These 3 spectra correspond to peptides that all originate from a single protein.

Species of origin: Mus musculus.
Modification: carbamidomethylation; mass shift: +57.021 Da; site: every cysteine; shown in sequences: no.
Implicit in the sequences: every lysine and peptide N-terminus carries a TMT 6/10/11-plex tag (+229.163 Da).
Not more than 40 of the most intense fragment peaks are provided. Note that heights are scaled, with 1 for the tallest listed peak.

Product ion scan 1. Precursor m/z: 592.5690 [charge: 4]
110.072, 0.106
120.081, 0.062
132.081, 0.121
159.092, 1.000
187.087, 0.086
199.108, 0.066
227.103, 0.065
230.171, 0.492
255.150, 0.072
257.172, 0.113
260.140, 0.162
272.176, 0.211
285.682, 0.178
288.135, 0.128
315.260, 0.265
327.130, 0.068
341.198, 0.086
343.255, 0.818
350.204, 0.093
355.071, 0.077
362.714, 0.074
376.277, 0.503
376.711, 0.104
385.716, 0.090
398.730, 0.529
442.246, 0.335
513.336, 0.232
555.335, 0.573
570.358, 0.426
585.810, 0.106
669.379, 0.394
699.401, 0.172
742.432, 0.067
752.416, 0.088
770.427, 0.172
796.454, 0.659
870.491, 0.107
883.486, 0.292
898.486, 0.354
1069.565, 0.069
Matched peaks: y1 +K = 376.277, y2 +H = 513.336, y2 2+ = 257.172, y3 +G = 570.358, y3 2+ = 285.682, y4 +E = 699.401, y4 2+ = 350.204, y5 +P = 796.454, y5 2+ = 398.730, y6 +S = 883.486, y6 2+ = 442.246, y7 +W = 1069.565, y8 2+ +T = 585.810, b1 +I = 343.255, b3 +PN(deam) = 555.335, b4 +N = 669.379, b5 +T = 770.427, b6 +Q = 898.486, y4-H2O 2+ = 341.198, b5-H2O = 752.416, a1 = 315.260, a5 = 742.432, a6 = 870.491, internal-PE-CO = 199.108, internal-PE = 227.103, internal-TW-CO = 260.140, internal-TW = 288.135, internal-PN(deam)N = 327.130, imm H = 110.072, imm W = 159.092, tag ion = 230.171
Plausible peptides:
- IPN(deam)NTQWITWSPEGHK	fairly confident, 90%
- IPNN(deam)TQWITWSPEGHK	doubtful, 10%
The peaks do not settle the modification site.

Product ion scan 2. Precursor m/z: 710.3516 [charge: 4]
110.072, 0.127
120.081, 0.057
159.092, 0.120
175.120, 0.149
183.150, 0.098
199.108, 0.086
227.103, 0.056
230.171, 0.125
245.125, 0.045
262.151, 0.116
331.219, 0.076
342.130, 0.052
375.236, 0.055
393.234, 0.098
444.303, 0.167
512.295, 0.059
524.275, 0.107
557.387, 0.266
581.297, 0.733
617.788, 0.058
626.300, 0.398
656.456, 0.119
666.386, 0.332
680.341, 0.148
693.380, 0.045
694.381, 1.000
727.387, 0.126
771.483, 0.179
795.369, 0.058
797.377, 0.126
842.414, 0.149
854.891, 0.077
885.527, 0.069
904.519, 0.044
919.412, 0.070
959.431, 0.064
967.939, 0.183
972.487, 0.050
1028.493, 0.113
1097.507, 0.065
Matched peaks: y1 +R = 175.120, y2 +S = 262.151, y6 = 680.341, y7 +N(deam) = 795.369, y10 2+ +HYR = 626.300, y13 2+ +NLD = 797.377, y14 2+ +D = 854.891, y15 2+ +E = 919.412, y16 2+ +P = 967.939, b1 +Y = 393.234, b2 +M = 524.275, b3 +G = 581.297, b4 +L = 694.381, b6 +PI = 904.519, y2-NH3 = 245.125, y9-NH3 = 1097.507, y10-NH3 2+ = 617.788, y16-NH3 2+ = 959.431, a4 = 666.386, internal-PE-CO = 199.108, internal-PE = 227.103, internal-PED = 342.130, imm H = 110.072, tag ion = 230.171
Plausible peptides:
- YMGLPIPEDNLDHYRN(deam)STVMSR	confident, 99%

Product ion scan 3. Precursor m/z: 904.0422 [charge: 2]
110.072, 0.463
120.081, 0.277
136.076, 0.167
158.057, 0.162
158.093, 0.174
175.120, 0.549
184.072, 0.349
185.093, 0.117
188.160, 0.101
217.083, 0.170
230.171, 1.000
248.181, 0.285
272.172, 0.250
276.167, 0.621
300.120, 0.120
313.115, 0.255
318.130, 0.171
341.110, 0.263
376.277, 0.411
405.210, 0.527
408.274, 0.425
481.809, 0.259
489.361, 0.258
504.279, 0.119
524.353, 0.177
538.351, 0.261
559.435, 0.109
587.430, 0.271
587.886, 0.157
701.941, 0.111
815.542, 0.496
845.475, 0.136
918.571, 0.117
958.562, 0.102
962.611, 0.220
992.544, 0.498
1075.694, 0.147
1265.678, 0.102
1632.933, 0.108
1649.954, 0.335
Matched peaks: y1 +R = 175.120, y2 +T = 276.167, y3 +E = 405.210, y7 = 845.475, y8 +F = 992.544, b1 +K = 587.430, b3 +LD = 815.542, b4 +F = 962.611, b5 +I = 1075.694, b5 2+ = 538.351, b6 2+ +V = 587.886, b8 2+ +LN(deam) = 701.941, y1-NH3 = 158.093, a1 = 559.435, imm F = 120.081, tag ion = 230.171
Plausible peptides:
- KLDFIVLN(deam)ETR	confident, 99%

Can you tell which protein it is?
Dipeptidyl peptidase 4 (Dpp4, P28843).

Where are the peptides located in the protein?
IPNNTQWITWSPEGHK (142-157), KLDFIVLNETR (507-517), YMGLPIPEDNLDHYRNSTVMSR (664-685).

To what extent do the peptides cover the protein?
They cover 49 of 760 residues (6%).